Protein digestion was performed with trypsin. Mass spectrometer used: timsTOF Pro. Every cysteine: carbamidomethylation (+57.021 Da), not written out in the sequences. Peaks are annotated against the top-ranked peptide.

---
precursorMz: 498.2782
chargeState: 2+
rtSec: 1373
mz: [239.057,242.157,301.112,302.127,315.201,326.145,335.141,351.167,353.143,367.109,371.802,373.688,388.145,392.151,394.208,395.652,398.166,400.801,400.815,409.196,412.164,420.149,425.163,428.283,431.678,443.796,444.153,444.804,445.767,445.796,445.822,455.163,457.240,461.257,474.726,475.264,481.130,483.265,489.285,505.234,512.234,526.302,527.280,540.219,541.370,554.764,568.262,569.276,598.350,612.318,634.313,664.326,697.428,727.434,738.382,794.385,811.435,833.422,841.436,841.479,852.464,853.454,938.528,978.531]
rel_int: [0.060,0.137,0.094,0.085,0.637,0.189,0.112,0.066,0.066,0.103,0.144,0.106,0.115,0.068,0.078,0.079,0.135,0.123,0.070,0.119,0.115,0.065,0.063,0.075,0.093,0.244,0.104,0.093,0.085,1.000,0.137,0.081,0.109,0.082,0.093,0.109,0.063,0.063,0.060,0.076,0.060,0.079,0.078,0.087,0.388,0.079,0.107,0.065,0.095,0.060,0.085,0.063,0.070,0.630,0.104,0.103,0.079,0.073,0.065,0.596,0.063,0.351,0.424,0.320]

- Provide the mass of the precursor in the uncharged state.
  994.542 Da [(m/z − 1.00728) × 2].

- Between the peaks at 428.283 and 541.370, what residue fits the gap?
  For a gap of 113.087, the match is leucine or isoleucine (L/I), with residue mass 113.084.

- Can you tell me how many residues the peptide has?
  Peptide length = 10 residues.

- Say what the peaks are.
  315.201 y3 +PAK, 428.283 y4 +L, 541.370 y5 +L, 727.434 y7 +GE, 841.479 y8 +N, 938.528 y9 +P, 326.145 b4, 461.257 y9-NH3^2, 664.326 b7-NH3, 301.112 internal-NGE, 398.166 internal-PNGE

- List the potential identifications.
  GPNGELLPAK
ID confidence: firm, 99%

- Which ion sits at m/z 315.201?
  m/z 315.201 is assigned as y3, that is, the last 3 residues (PAK), charge 1+.

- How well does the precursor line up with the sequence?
  The theoretical value, m/z 498.2796, yields a relative error of -2.9 ppm.